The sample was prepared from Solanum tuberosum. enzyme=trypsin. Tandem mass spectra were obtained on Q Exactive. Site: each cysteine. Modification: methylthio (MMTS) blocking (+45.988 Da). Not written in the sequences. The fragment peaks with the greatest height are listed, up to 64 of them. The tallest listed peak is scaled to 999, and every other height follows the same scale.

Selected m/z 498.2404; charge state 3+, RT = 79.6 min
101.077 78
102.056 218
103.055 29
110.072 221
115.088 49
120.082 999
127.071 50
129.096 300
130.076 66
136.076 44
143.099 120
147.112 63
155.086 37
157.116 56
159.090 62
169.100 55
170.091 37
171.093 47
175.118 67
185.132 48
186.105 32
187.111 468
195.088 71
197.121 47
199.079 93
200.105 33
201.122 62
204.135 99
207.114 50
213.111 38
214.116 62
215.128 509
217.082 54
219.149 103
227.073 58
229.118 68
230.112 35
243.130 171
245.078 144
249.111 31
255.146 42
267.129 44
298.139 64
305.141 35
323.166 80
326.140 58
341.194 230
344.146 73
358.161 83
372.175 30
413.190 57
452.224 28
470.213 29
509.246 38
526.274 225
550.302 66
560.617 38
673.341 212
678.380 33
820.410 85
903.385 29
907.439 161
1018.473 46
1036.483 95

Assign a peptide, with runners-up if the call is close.
LEDVESFFGQHGK [very strong]

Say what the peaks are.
[(120.082, "immonium F"), (187.111, "y2-NH3"), (341.194, "y3"), (526.274, "y5"), (110.072, "immonium H"), (102.056, "immonium E"), (673.341, "y6"), (243.130, "b2"), (907.439, "y8"), (245.078, "internal ED"), (204.135, "y2"), (1036.483, "y9"), (820.410, "y7"), (358.161, "b3"), (344.146, "internal EDV"), (195.088, "internal HG"), (229.118, "internal VE"), (147.112, "y1"), (201.122, "internal VE-CO"), (217.082, "internal ES"), (1018.473, "y9-H2O"), (509.246, "y5-NH3"), (470.213, "internal FGQH"), (452.224, "y4-NH3")]

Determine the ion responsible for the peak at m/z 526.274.
m/z 526.274 corresponds to y5, i.e. the last 5 residues (GQHGK), charge 1+.

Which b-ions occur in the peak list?
b2 and b3.

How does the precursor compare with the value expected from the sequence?
The m/z should be 498.2404 in theory, so the error is 0.0 ppm.